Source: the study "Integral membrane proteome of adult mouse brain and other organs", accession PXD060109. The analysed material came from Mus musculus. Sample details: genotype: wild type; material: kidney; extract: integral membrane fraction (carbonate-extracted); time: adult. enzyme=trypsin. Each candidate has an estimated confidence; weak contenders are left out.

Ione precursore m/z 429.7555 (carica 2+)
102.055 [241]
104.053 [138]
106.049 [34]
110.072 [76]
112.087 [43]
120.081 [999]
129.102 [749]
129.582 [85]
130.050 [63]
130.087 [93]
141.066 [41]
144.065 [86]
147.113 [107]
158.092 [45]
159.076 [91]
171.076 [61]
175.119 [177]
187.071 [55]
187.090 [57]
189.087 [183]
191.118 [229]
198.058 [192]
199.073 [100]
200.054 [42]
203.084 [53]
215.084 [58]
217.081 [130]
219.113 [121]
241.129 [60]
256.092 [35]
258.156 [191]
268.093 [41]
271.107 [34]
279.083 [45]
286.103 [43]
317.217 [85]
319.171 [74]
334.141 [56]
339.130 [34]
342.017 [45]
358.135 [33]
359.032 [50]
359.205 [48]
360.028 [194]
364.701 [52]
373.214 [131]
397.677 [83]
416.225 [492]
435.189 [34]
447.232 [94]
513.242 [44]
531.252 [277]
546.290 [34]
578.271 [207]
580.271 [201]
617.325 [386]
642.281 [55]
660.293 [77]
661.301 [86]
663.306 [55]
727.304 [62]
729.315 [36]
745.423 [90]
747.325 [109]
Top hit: LKANDGLK
Est. probability: 90%
Elemental formula: C37H67N11O12; Precursor error: -0.7 ppm; Cleavages seen: 5 of 7; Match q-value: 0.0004; Source protein: Receptor-type tyrosine-protein phosphatase F (Ptprf, A2A8L5); Protein positions: 1335-1342; Measured neutral mass: 857.496 Da; Residues whose order the peaks leave open: N4-D5, G6-L7
What each peak is: 129.102 = y1-H2O; 130.087 = y1-NH3; 147.113 = y1; 317.217 = y3; 364.701 = y7-NH3++; 373.214 = y7++; 546.290 = y5; 617.325 = y6; 745.423 = y7